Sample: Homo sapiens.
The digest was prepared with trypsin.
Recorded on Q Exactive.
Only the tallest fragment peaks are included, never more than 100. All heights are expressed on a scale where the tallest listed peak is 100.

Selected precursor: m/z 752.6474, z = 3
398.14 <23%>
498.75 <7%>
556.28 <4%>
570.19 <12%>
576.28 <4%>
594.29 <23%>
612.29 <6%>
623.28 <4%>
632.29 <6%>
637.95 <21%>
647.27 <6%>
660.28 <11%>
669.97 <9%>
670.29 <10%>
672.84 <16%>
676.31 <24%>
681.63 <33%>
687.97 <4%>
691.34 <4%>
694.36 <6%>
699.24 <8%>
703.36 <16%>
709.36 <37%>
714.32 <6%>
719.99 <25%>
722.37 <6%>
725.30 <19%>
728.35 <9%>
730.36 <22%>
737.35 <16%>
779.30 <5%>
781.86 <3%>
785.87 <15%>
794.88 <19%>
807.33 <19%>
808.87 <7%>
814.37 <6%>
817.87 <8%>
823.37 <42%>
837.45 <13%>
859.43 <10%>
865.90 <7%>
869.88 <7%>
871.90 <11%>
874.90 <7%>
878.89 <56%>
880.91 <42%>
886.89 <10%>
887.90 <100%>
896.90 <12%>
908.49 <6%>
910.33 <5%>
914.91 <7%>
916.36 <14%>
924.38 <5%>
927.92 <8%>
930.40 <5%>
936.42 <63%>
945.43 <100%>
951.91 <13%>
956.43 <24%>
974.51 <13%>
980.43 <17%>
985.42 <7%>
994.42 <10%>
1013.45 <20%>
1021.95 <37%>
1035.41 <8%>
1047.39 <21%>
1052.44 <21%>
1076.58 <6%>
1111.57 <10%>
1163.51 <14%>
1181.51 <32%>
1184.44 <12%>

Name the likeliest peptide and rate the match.
MHEGDEGPGHHHKPGLGEGT[+79.9663]P (prob. 0.99)

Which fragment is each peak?
- y8, 807.33
- y19++, 994.42
- b3, 398.14
- b5, 570.19
- b6, 699.24
- b9, 910.33
- b10, 1047.39
- b11, 1184.44
- b13++, 725.30
- b18++, 951.91
- b19++, 980.43
- y7-H3PO4, 612.29
- y8-H3PO4, 709.36
- y9-H3PO4, 837.45
- y10-H3PO4, 974.51
- y11-H3PO4, 1111.57
- y11-H3PO4++, 556.28
- y15-H3PO4++, 730.36
- y16-H3PO4++, 794.88
- y18-H3PO4++, 880.91
- y19-H3PO4++, 945.43
- y19-H2O++, 985.42
- b17-NH3++, 878.89
- b20-H3PO4++, 1021.95
- precursor-H3PO4+++, 719.99